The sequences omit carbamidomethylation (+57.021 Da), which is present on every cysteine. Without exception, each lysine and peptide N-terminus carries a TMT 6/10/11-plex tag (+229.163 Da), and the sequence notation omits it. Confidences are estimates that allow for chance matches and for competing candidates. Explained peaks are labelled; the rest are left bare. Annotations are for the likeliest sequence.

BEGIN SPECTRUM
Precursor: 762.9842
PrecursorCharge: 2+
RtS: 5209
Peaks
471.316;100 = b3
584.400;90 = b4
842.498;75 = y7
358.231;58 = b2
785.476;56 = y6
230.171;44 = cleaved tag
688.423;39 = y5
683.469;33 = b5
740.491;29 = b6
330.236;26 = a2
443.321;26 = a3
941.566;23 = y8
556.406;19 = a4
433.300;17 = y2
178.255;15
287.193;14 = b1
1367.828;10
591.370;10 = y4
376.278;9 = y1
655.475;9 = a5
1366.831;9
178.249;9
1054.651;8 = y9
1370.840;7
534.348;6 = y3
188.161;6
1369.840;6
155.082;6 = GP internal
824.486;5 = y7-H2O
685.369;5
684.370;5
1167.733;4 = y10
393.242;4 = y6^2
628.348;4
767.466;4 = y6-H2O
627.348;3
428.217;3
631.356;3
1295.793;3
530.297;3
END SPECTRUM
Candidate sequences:
1. GALLVGPPGTGK | high, 99%
Modified residues: only the fixed ones | Calculated monoisotopic mass: 1523.9441 Da | Precursor mass error: +6.4 ppm | Matched intensity: 89% | Bond coverage: 11 of 11 | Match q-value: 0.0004 | Protein match: ATP-dependent zinc metalloprotease FtsH (ftsH, B8G231) | Location: 203-214

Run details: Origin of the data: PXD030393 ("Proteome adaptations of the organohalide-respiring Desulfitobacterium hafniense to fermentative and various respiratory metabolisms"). The sample was obtained from Desulfitobacterium hafniense DCB-2. Sample details: strain: DCB-2; material: cells; extract: OFF-Gel peptide fraction; fraction: 12. Proteolysis was carried out with trypsin. Instrument: Orbitrap Fusion Lumos, HCD.